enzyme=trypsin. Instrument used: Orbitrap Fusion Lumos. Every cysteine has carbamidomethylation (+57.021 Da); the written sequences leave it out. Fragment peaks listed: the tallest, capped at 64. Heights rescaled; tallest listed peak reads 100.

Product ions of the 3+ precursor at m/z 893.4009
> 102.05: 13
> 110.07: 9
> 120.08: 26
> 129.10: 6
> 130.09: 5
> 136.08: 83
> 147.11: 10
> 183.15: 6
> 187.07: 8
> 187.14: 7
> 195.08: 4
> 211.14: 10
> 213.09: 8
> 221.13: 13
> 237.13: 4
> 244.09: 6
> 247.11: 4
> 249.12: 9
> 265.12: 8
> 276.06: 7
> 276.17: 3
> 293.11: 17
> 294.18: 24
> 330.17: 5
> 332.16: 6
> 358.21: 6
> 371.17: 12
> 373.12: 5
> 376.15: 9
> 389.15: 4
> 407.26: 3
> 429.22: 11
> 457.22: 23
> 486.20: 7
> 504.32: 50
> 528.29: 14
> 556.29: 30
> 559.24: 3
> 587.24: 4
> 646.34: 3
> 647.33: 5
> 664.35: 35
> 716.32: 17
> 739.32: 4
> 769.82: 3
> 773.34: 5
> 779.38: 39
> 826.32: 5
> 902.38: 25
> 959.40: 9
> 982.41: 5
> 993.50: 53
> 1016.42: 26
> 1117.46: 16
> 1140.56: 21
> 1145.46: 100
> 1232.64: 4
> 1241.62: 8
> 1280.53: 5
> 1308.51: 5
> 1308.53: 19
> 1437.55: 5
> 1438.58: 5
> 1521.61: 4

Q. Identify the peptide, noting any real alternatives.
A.
  YGVHVCGEGGEYETFTLDCPLFK | 99%

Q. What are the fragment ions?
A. Imm-E (102.05) | Imm-H (110.07) | Imm-F (120.08) | y1-H2O+ (129.10) | y1-NH3+ (130.09) | Imm-Y (136.08) | y1+ (147.11) | int(PL-CO) (183.15) | int(GE) (187.07) | int(PL) (211.14) | int(TF-CO) (221.13) | int(VH) (237.13) | int(GEG) (244.09) | int(TF) (249.12) | int(EY-CO) (265.12) | int(DC) (276.06) | y2-H2O+ (276.17) | int(EY) (293.11) | y2+ (294.18) | int(TLD) (330.17) | int(PLF) (358.21) | int(CPL) (371.17) | int(DCP) (373.12) | int(LDC) (389.15) | y3+ (407.26) | a4+ (429.22) | b4+ (457.22) | int(LDCP) (486.20) | y4+ (504.32) | a5+ (528.29) | b5+ (556.29) | y5+ (664.35) | b6+ (716.32) | b14++ (769.82) | b7+ (773.34) | y6+ (779.38) | b8+ (902.38) | b9+ (959.40) | y8+ (993.50) | b10+ (1016.42) | y9+ (1140.56) | b11+ (1145.46) | y10+ (1241.62) | a12+ (1280.53) | b12+ (1308.53) | b13+ (1437.55)

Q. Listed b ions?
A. b4, b5, b6, b7, b8, b9, b10, b11, b12, b13 and b14.